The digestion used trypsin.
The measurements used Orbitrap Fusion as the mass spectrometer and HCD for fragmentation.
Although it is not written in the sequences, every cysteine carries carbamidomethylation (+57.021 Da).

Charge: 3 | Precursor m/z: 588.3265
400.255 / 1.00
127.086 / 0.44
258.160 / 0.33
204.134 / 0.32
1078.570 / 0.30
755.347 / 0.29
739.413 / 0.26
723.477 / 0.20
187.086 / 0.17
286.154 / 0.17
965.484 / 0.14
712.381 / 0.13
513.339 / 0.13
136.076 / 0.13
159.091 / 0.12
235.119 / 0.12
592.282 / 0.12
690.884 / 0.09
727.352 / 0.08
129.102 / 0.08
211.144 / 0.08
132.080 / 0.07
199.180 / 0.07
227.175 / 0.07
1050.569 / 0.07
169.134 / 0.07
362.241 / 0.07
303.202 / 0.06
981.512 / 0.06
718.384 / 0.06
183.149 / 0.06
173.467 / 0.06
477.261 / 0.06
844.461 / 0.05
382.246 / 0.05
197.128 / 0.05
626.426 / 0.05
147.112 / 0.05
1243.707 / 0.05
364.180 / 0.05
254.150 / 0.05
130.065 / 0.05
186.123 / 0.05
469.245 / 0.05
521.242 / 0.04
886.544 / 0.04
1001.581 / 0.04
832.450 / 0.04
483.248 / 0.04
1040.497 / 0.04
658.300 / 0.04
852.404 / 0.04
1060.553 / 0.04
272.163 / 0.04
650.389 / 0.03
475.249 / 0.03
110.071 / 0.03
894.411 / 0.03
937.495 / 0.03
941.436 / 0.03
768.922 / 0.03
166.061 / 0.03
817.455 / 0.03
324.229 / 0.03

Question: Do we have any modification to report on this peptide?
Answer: Yes. The peptide carries the following: a diglycine remnant of ubiquitin on K5.

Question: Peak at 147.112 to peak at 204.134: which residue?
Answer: The observed gap, 57.022, agrees with the residue mass of glycine (G), 57.021.

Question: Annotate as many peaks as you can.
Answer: 110.07 [H immonium]; 129.10 [y1-H2O]; 136.08 [Y immonium]; 147.11 [y1]; 159.09 [W immonium]; 169.13 [PV-CO internal]; 183.15 [PL-CO internal]; 186.12 [y2-H2O]; 197.13 [PV internal]; 199.18 [LI-CO internal]; 204.13 [y2]; 211.14 [PL internal]; 227.18 [LI internal]; 235.12 [PH internal]; 254.15 [PVG internal]; 258.16 [a2]; 286.15 [b2]; 303.20 [y3]; 324.23 [PLI internal]; 362.24 [y7 2+]; 382.25 [y4-H2O]; 400.26 [y4]; 513.34 [y5]; 592.28 [PHK[+114.0429]D internal]; 626.43 [y6]; 690.88 [y11 2+]; 723.48 [y7]; 739.41 [y12 2+]; 755.35 [PHK[+114.0429]DY internal]; 832.45 [y13 2+]; 852.40 [PHK[+114.0429]DYP internal]; 886.54 [y8]; 1040.50 [b7]; 1243.71 [y10]

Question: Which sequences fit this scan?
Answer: VWPHK[+114.0429]DYPLIPVGK
Confidence: 99%

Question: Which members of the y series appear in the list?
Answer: y1, y2, y3, y4, y5, y6, y7, y8, y10, y11, y12 and y13.

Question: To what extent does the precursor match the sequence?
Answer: The expected m/z is 588.3262, making the error +0.6 ppm.

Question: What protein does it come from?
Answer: Catalase (Cat, P24270), residues 302 to 315.

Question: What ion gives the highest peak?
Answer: The peak at m/z 400.255 is assigned to y4, which represents the last 4 residues (PVGK), charge 1+.